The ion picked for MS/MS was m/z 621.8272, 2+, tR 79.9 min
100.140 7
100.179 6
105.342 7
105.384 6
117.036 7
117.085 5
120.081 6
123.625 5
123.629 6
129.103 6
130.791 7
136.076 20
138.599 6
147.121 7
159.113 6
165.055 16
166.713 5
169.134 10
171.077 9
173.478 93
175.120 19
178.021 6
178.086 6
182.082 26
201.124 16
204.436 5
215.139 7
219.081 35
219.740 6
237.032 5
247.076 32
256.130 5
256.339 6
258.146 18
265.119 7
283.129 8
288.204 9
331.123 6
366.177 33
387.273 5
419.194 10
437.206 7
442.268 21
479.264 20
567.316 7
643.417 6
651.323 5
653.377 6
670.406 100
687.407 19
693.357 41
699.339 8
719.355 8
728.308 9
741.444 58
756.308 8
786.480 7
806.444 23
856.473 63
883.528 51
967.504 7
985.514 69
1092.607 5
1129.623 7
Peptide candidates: {"SGLEDAPWVLR": "99%"}
PTMs: none
Elemental formula: C56H87N15O17
Calculated mass: 1241.6404 Da
Explained intensity: 33%
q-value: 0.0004
Source protein: Transferase (DVU_0348, Q72F66)
Residues: 438-448
Stretches of unproven order: S1-L3, P7-W8
Fragment assignments: 175.120 y1 | 258.146 b3 | 288.204 y2 | 387.273 y3 | 653.377 y5-NH3 | 670.406 y5 | 741.444 y6 | 856.473 y7 | 967.504 y8-H2O | 985.514 y8

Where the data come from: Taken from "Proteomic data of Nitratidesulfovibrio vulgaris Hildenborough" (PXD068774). Sample: Nitratidesulfovibrio vulgaris str. Hildenborough. Proteolysis was carried out with trypsin. Tandem mass spectra were obtained on Orbitrap Fusion by means of HCD fragmentation.